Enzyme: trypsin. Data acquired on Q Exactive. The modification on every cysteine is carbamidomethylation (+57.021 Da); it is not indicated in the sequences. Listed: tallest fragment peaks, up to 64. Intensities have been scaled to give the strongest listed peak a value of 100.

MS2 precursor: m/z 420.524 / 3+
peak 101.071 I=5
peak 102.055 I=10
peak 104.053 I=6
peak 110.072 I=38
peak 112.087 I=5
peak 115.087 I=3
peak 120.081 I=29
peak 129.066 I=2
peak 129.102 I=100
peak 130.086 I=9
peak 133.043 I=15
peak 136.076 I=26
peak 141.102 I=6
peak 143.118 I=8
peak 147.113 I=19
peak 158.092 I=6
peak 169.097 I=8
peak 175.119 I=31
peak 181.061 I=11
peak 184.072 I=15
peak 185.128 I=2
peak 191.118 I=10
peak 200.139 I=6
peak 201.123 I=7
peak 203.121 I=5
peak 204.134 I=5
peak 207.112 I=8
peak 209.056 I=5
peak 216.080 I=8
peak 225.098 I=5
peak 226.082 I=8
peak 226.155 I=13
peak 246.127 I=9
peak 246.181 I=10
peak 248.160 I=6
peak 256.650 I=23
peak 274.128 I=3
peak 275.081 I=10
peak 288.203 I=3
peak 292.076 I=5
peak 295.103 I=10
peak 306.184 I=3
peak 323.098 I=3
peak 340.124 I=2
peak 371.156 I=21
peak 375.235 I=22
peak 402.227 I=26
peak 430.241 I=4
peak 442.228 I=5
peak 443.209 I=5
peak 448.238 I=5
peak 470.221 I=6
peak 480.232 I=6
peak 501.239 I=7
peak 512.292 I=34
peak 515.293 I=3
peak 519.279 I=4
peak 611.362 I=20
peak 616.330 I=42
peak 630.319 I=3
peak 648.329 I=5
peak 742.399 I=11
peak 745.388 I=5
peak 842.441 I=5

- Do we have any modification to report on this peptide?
  Negative.

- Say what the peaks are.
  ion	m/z
imm(H)	110.07
y4	512.29
y1	175.12
y4++	256.65
y3	375.24
y5	611.36
imm(C(cam))	133.04
y6	742.40
a1	102.06
internal-GGC	275.08
b2-H2O	226.08
imm(M)	104.05
y8++	480.23
y1-NH3	158.09
y7-NH3++	443.21
imm(R-NH3)	112.09
y2	288.20
y5++	306.18
b4-H2O	340.12

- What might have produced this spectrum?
  ENGGCMVHSLR - confident

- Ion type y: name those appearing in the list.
  y1, y2, y3, y4, y5, y6 and y8.

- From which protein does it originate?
  Inositol-1-monophosphatase (NCU06348, Q7S9V8), residues 204 to 214.

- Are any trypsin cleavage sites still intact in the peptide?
  Count: 0.